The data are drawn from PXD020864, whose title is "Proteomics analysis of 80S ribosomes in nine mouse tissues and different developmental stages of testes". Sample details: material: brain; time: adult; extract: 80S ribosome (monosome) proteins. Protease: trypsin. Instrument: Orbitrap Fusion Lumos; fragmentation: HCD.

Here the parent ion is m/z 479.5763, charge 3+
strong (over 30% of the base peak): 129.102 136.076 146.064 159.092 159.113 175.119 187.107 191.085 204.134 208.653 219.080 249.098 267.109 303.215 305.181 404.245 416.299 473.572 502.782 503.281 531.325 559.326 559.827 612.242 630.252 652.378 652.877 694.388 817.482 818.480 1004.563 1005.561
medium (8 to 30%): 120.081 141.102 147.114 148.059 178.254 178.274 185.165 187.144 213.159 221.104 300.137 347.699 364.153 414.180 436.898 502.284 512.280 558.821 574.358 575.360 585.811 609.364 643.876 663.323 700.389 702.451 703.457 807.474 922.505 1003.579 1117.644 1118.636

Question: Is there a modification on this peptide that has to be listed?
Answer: No, nothing to report.

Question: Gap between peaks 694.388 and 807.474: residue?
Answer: The spacing of 113.086 matches leucine or isoleucine (L/I), whose residue mass is 113.084.

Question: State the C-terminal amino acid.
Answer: Arginine [R].

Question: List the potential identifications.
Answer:
- EHFTDLYDIKR: 0.99

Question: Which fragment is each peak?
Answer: 120.081 is imm(F), 136.076 is imm(Y), 175.119 is y1, 208.653 is y3(2+), 249.098 is b2-H2O, 267.109 is b2, 303.215 is y2, 347.699 is y5(2+), 364.153 is internal FTD, 404.245 is y6(2+), 414.180 is b3, 416.299 is y3, 473.572 is parent-H2O(3+), 512.280 is y8(2+), 531.325 is y4, 585.811 is y9(2+), 612.242 is b5-H2O, 630.252 is b5, 694.388 is y5, 807.474 is y6, 922.505 is y7

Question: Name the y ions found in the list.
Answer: y1, y2, y3, y4, y5, y6, y7, y8 and y9.

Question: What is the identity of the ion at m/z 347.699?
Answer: You are looking at y5(2+) at m/z 347.699, which corresponds to the last 5 residues (YDIKR), charge 2+.

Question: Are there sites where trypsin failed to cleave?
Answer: n = 1; after K10.

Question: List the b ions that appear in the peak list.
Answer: b2, b3 and b5.